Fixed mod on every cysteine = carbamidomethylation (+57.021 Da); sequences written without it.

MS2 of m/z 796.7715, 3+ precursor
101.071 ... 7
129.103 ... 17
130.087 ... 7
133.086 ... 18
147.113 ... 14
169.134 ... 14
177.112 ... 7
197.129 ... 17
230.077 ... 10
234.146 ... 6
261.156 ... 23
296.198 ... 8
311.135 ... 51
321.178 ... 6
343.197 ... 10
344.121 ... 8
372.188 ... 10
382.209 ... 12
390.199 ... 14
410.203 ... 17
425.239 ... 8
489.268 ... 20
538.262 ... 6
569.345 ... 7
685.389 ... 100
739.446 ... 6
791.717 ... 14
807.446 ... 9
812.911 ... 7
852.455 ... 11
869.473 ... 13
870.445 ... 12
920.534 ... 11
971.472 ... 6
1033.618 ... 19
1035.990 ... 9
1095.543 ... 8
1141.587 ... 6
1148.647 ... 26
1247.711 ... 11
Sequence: (pyro)-QAQVQIRILDVNDNIPVVENK
How sure: 99%
Chemical formula: C104H174N30O34
Share of listed intensity explained: 82%
Cleavages seen: 14 of 20
From protein: Desmoglein-2 (DSG2, Q14126)
Fragment assignments: y1 147.11 | y2 261.16 | y3 390.20 | y4 489.27 | y6 685.39 | y6 2+ 343.20 | y10 1141.59 | y15 2+ 869.47 | b3 311.14 | b4 410.20 | b5 538.26 | b7 807.45 | b8 920.53 | b9 1033.62 | b10 1148.65 | b11 1247.71 | b15 2+ 852.46 | y1-H2O 129.10 | y1-NH3 130.09 | y3-H2O 372.19 | a4 382.21 | internal PV-CO 169.13 | internal PV 197.13 | internal ND 230.08 | internal PVV 296.20 | internal NDN 344.12 | internal PVVE 425.24 | imm Q 101.07

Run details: Sample: Homo sapiens. Experimental condition: material: colorectal tissue, microdissected cells (FFPE); clinical group: adenoma. Proteolysis was carried out with trypsin. Peptides were fragmented with HCD.